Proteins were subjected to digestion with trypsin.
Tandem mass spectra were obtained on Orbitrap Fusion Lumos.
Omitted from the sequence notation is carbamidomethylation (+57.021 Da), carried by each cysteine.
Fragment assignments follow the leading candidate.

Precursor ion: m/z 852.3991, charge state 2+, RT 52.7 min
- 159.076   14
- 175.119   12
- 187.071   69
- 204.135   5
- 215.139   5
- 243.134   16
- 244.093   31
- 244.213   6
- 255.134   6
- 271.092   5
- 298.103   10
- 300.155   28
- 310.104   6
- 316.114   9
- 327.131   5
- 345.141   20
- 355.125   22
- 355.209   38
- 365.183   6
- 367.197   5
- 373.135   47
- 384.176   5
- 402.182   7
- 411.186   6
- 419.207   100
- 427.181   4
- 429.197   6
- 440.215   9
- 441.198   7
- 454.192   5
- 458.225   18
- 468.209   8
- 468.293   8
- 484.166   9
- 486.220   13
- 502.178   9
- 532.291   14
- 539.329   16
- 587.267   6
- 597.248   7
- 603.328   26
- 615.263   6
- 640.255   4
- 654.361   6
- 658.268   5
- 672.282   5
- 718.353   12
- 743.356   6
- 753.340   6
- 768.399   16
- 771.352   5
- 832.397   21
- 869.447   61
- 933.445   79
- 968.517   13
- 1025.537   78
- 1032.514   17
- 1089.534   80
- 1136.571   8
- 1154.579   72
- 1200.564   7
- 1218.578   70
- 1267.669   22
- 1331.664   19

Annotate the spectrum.
175.119 y1 | 419.207 y3 | 532.291 y4 | 603.328 y5 | 718.353 y6 | 832.397 y7 | 933.445 y8 | 1032.514 y9 | 1089.534 y10 | 1218.578 y11 | 1331.664 y12 | 187.071 b2 | 244.093 b3 | 373.135 b4 | 486.220 b5 | 615.263 b6 | 672.282 b7 | 771.352 b8 | 355.209 y3-CH4SO | 402.182 y3-NH3 | 468.293 y4-CH4SO | 539.329 y5-CH4SO | 654.361 y6-CH4SO | 768.399 y7-CH4SO | 869.447 y8-CH4SO | 458.225 y8-H2O^2+ | 968.517 y9-CH4SO | 1025.537 y10-CH4SO | 1154.579 y11-CH4SO | 1200.564 y11-H2O | 1267.669 y12-CH4SO | 355.125 b4-H2O | 468.209 b5-H2O | 597.248 b6-H2O | 753.340 b8-H2O | 159.076 a2 | 345.141 a4 | 587.267 a6 | 743.356 a8 | 215.139 internal EI-CO | 243.134 internal EI | 298.103 internal EGE-H2O | 300.155 internal GEI | 316.114 internal EGE | 429.197 internal EGEI

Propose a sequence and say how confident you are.
GEGEIEGVTNDALPM(ox)R
Match confidence: very strong
Next best: n/a

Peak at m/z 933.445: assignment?
mz=933.445; ion=y8; description=the last 8 residues (TNDALPMR), charge 1+

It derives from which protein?
40S ribosomal protein S6 (EHI_124190, B1N350), residues 259 to 274; number of other genes with the same peptide: 3.

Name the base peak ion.
The signal at m/z 419.207 is annotated y3: the last 3 residues (PMR), charge 1+.